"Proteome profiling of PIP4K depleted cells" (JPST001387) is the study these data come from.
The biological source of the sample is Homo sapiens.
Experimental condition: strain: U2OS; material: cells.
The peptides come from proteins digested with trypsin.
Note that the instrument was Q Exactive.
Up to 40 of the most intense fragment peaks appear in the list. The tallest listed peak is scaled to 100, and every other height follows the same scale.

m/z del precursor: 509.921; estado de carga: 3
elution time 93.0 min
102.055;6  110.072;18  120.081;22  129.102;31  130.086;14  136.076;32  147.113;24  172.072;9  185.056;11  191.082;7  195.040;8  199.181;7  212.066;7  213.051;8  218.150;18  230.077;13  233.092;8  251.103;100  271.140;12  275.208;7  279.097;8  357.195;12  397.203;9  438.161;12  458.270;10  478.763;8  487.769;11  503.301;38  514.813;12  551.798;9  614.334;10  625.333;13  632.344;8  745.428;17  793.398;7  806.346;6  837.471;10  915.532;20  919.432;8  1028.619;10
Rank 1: DYFGAHTYELLAK
Confidence: 90%
Close rivals: -
Elemental formula: C72H102N16O21; Monoisotopic mass: 1526.7405 Da; Explained intensity: 54%; Measured neutral mass: 1526.741 Da; Order taken from the database: D1-Y2, G4-A5, T7-L11
Fragment matches:
147.11 y1
218.15 y2
837.47 y7
487.77 y8^2
551.80 y10^2
625.33 y11^2
279.10 b2
129.10 y1-H2O
130.09 y1-NH3
478.76 y8-H2O^2
251.10 a2
102.06 imm E
110.07 imm H
120.08 imm F
136.08 imm Y
Likely also present: DNNGVIGLLEPMKK/3 at m/z 509.95, with b2 230.08, y2 275.21, y4 503.30, y5 632.34, y6 745.43, y8 915.53, y9 1028.62